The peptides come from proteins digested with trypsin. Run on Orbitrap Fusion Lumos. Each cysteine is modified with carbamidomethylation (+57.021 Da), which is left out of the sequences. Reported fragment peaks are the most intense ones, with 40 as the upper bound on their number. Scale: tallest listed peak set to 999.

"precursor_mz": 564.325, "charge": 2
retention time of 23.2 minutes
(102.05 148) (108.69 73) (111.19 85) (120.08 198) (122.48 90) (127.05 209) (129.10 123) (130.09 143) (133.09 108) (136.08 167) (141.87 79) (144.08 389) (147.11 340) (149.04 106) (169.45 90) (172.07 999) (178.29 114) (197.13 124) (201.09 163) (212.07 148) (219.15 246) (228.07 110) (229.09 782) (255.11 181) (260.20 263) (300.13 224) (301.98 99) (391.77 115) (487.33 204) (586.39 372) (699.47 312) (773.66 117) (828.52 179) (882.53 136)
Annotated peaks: 147.11 -> y1 +K, 260.20 -> y2 +L, 487.33 -> y4 +NL, 586.39 -> y5 +V, 699.47 -> y6 +I, 828.52 -> y7 +E, 172.07 -> b2 +NG, 229.09 -> b3 +G, 300.13 -> b4 +A, 129.10 -> y1-H2O, 130.09 -> y1-NH3, 882.53 -> y8-NH3, 212.07 -> b3-NH3, 144.08 -> a2, 201.09 -> internal-AE, 102.05 -> E immonium
Sequence: NGGAEIVNLLK
Estimated probability: 0.99
Modified residues: none; Molecular formula: C49H86N14O16; Theoretical neutral mass: 1126.6346 Da; Intensity explained: 68%; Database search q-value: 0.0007; Neutral mass: 1126.635 Da; Stretches of unproven order: N1-G2, N8-L9